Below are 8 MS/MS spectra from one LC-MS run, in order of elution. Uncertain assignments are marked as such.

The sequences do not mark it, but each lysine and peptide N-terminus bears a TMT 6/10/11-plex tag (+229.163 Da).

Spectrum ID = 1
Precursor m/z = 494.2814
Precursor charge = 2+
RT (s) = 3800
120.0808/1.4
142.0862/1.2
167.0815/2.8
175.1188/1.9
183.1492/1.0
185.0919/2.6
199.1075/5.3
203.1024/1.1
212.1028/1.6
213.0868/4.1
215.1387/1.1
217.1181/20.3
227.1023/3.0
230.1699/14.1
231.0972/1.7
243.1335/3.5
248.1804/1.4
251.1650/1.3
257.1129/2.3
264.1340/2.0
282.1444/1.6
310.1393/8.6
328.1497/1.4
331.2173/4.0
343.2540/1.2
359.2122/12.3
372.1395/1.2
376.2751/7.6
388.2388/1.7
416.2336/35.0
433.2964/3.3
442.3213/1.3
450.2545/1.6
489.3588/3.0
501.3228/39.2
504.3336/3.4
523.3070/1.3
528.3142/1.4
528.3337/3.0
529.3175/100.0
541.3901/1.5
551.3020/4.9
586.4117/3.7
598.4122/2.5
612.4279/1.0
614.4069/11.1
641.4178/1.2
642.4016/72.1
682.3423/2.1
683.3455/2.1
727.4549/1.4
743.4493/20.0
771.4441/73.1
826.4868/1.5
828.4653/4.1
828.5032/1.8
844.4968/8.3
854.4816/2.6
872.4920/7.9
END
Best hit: EGILETP [likely, 80%]
Peak identities: 217.1181 = y2; 359.2122 = b1; 416.2336 = b2; 529.3175 = b3; 642.4016 = b4; 771.4441 = b5; 872.4920 = b6; 199.1075 = y2-H2O; 328.1497 = y3-H2O; 854.4816 = b6-H2O; 331.2173 = a1; 388.2388 = a2; 501.3228 = a3; 614.4069 = a4; 743.4493 = a5; 844.4968 = a6; 203.1024 = ET-CO internal; 213.0868 = ET-H2O internal; 215.1387 = LE-CO internal; 231.0972 = ET internal; 243.1335 = LE internal; 230.1699 = tag ion

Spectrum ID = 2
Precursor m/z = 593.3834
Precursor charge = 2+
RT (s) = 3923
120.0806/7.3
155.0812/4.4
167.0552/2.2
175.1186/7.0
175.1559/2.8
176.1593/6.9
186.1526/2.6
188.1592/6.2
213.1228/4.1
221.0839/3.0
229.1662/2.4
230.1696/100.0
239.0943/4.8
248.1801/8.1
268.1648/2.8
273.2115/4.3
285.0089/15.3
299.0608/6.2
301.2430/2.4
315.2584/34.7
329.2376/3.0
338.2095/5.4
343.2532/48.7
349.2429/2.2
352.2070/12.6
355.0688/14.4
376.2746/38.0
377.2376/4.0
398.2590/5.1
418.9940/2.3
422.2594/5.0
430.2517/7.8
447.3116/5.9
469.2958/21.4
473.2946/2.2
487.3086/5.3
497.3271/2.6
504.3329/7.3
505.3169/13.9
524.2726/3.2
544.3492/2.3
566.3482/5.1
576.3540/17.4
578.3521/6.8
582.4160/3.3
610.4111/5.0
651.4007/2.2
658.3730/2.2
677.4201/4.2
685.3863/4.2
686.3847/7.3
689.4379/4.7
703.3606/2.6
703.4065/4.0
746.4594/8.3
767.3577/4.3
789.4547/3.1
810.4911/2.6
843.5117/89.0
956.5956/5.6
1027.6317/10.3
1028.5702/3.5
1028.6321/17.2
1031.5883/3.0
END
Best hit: LPGIAEK [very likely, 90%]
Modifications: only the fixed ones
Error: -1.0 ppm
Peak identities: 376.2746 = y1; 505.3169 = y2; 576.3540 = y3; 689.4379 = y4; 746.4594 = y5; 843.5117 = y6; 422.2594 = y6++; 343.2532 = b1; 497.3271 = b3; 610.4111 = b4; 810.4911 = b6; 487.3086 = y2-H2O; 315.2584 = a1; 582.4160 = a4; 155.0812 = PG internal; 268.1648 = PGI internal; 230.1696 = tag ion

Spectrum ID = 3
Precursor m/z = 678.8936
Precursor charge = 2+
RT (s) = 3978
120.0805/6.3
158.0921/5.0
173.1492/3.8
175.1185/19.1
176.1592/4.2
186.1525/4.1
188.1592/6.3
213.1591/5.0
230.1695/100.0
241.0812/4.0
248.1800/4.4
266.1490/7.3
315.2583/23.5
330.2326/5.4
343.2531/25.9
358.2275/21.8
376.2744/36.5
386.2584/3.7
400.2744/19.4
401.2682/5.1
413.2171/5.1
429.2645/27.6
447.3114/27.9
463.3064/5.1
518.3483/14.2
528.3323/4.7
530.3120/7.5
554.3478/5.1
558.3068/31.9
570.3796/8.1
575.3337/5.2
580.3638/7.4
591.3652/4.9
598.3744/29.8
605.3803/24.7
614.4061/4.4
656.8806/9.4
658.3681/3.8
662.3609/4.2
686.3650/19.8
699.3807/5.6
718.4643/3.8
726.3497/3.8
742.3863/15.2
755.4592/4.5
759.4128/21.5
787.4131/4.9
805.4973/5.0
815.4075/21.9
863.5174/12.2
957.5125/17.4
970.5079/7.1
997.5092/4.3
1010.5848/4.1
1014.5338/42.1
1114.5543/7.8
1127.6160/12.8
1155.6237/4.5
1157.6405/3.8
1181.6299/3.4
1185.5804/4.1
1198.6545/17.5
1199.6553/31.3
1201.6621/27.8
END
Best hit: LGPTPPAFTAR [very likely, 95%]
Modifications: only the fixed ones
Error: -2.8 ppm
Organism: Drosophila melanogaster
Peak identities: 175.1185 = y1; 662.3609 = y6; 759.4128 = y7; 957.5125 = y9; 1014.5338 = y10; 343.2531 = b1; 400.2744 = b2; 598.3744 = b4; 863.5174 = b7; 1010.5848 = b8; 158.0921 = y1-NH3; 742.3863 = y7-NH3; 997.5092 = y10-NH3; 580.3638 = b4-H2O; 315.2583 = a1; 570.3796 = a4; 266.1490 = PPA internal; 413.2171 = PPAF internal; 120.0805 = immonium F; 230.1695 = tag ion

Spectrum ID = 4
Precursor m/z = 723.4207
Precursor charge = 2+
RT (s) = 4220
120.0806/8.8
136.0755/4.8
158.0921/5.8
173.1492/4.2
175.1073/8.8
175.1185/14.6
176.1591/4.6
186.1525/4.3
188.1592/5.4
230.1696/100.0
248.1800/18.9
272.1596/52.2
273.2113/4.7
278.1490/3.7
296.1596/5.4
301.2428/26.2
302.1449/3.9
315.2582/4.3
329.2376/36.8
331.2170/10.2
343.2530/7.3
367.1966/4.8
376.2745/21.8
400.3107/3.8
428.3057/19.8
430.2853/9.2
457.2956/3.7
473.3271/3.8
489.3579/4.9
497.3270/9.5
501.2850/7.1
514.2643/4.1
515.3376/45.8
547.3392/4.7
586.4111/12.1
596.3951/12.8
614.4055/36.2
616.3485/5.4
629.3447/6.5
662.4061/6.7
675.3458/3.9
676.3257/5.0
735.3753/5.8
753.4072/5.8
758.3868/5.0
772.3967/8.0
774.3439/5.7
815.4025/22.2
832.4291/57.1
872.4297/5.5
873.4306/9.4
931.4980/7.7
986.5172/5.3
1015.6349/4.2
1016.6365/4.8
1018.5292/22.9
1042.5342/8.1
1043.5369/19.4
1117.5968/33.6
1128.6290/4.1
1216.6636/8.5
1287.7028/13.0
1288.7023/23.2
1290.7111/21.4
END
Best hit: VVSVPPTAFSGR [very likely, 95%]
Modifications: only the fixed ones
Error: +1.9 ppm
Organism: Drosophila melanogaster
Peak identities: 175.1185 = y1; 735.3753 = y7; 832.4291 = y8; 931.4980 = y9; 1018.5292 = y10; 1117.5968 = y11; 329.2376 = b1; 428.3057 = b2; 515.3376 = b3; 614.4055 = b4; 158.0921 = y1-NH3; 302.1449 = y3-NH3; 815.4025 = y8-NH3; 497.3270 = b3-H2O; 596.3951 = b4-H2O; 301.2428 = a1; 400.3107 = a2; 586.4111 = a4; 278.1490 = PPT-H2O internal; 296.1596 = PPT internal; 367.1966 = PPTA internal; 514.2643 = PPTAF internal; 120.0806 = immonium F; 230.1696 = tag ion

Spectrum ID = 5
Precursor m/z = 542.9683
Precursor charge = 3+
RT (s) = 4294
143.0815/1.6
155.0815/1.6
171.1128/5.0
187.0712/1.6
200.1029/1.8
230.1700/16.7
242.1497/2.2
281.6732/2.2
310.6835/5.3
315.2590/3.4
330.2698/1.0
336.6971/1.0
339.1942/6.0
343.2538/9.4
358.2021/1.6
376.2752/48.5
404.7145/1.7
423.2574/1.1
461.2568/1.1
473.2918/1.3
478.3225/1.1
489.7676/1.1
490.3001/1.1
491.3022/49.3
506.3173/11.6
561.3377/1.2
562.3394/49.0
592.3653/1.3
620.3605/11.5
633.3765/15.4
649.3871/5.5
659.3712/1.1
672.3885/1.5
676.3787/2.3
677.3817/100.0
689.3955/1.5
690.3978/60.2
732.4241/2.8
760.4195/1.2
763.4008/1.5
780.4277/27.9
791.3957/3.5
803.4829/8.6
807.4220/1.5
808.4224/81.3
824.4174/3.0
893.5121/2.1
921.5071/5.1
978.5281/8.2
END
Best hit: LYNGM(ox)IGAADK [near certain, 99%]
Modifications: oxidation on M5
Error: -1.4 ppm
Organism: Drosophila melanogaster
Peak identities: 376.2752 = y1; 491.3022 = y2; 562.3394 = y3; 281.6732 = y3++; 633.3765 = y4; 690.3978 = y5; 803.4829 = y6; 343.2538 = b1; 506.3173 = b2; 620.3605 = b3; 677.3817 = b4; 824.4174 = b5; 473.2918 = y2-H2O; 672.3885 = y5-H2O; 336.6971 = y5-H2O++; 659.3712 = b4-H2O; 760.4195 = b5-CH4SO; 315.2590 = a1; 478.3225 = a2; 592.3653 = a3; 649.3871 = a4; 143.0815 = AA internal; 171.1128 = IG internal; 187.0712 = AD internal; 200.1029 = GAA internal; 242.1497 = IGA internal; 230.1700 = tag ion

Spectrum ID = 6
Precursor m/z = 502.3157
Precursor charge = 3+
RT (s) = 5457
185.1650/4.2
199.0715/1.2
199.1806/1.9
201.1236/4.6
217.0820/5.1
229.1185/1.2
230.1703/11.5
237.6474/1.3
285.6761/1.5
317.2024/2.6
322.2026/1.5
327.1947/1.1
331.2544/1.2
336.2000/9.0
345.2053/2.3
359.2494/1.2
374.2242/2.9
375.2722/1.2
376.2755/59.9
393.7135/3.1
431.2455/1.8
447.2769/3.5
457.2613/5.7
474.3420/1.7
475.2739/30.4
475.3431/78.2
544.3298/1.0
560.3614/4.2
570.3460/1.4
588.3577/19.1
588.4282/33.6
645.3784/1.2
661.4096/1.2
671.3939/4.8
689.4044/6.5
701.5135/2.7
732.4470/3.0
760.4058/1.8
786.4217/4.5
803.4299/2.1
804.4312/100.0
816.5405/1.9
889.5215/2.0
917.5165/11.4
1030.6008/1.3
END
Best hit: MLMAQIIVK [likely, 65%]
Peak identities: 376.2755 = y1; 475.3431 = y2; 588.4282 = y3; 701.5135 = y4; 804.4312 = b5; 917.5165 = b6; 1030.6008 = b7; 359.2494 = y1-NH3; 786.4217 = b5-H2O; 889.5215 = a6; 230.1703 = tag ion

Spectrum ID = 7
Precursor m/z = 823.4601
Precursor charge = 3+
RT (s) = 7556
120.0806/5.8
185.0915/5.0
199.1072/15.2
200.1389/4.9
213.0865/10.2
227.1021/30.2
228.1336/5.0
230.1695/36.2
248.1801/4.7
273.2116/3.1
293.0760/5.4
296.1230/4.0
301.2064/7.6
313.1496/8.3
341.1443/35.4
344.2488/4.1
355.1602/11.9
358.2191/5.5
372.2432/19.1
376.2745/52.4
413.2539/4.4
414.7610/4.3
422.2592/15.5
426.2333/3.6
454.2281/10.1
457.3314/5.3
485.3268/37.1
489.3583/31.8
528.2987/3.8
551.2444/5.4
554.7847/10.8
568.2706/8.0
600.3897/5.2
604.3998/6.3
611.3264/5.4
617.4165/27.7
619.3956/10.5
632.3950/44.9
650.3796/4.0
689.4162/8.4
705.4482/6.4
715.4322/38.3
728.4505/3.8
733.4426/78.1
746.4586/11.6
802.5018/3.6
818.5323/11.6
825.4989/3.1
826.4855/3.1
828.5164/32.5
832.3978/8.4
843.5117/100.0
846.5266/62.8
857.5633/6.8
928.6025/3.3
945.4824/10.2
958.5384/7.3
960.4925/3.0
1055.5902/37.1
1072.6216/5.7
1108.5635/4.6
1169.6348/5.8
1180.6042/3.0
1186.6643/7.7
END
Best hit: AALFTLPENLNPDPEQLK [near certain, 99%]
Modifications: only the fixed ones
Error: -5.8 ppm
Organism: Drosophila melanogaster
Peak identities: 376.2745 = y1; 489.3583 = y2; 617.4165 = y3; 746.4586 = y4; 843.5117 = y5; 422.2592 = y5++; 958.5384 = y6; 1055.5902 = y7; 528.2987 = y7++; 1169.6348 = y8; 301.2064 = b1; 372.2432 = b2; 485.3268 = b3; 632.3950 = b4; 733.4426 = b5; 846.5266 = b6; 1072.6216 = b8; 1186.6643 = b9; 600.3897 = y3-NH3; 728.4505 = y4-H2O; 825.4989 = y5-H2O; 826.4855 = y5-NH3; 413.2539 = y5-H2O++; 715.4322 = b5-H2O; 828.5164 = b6-H2O; 273.2116 = a1; 344.2488 = a2; 457.3314 = a3; 604.3998 = a4; 705.4482 = a5; 818.5323 = a6; 185.0915 = PD-CO internal; 199.1072 = PE-CO internal; 200.1389 = NL-CO internal; 213.0865 = PD internal; 227.1021 = PE internal; 228.1336 = NL internal; 341.1443 = PEN internal; 355.1602 = PEQ internal; 454.2281 = LPEN internal; 568.2706 = PENLN internal; 120.0806 = immonium F; 230.1695 = tag ion

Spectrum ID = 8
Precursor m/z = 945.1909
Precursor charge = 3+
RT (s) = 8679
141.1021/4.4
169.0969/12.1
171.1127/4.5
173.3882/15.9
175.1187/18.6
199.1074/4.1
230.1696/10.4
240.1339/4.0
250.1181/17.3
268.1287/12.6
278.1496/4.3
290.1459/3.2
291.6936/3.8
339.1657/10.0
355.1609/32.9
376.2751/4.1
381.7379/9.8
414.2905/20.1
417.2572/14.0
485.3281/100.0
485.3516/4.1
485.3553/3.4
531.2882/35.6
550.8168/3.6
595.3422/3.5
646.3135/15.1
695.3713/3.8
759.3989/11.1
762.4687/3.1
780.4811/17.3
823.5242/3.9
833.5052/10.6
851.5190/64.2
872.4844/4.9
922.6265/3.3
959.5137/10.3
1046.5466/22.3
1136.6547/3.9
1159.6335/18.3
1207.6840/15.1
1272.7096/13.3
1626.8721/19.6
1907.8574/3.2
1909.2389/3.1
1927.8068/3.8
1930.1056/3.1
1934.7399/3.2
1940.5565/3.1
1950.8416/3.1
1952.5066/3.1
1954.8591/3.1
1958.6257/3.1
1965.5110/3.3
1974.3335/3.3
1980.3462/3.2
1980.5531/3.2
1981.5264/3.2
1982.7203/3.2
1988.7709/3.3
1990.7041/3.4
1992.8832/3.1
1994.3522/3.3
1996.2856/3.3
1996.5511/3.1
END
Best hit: IAAPPTAPTSAPAADILSSILDLQDR [near certain, 99%]
Modifications: only the fixed ones
Error: +2.6 ppm
Peak identities: 175.1187 = y1; 290.1459 = y2; 531.2882 = y4; 646.3135 = y5; 759.3989 = y6; 872.4844 = y7; 959.5137 = y8; 1046.5466 = y9; 1159.6335 = y10; 1272.7096 = y11; 1626.8721 = y15; 414.2905 = b2; 485.3281 = b3; 780.4811 = b6; 851.5190 = b7; 1136.6547 = b10; 1207.6840 = b11; 762.4687 = b6-H2O; 833.5052 = b7-H2O; 823.5242 = a7; 141.1021 = AP-CO internal; 169.0969 = AP internal; 171.1127 = PT-CO internal; 199.1074 = PT internal; 240.1339 = AAP internal; 355.1609 = PAAD internal; 230.1696 = tag ion

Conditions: This one is from Drosophila melanogaster. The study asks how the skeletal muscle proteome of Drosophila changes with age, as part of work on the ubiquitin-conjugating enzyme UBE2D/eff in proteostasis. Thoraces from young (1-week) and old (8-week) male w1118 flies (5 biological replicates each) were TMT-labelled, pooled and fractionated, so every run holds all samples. Digestion: trypsin. MS instrument: Orbitrap Fusion | fragmentation: HCD.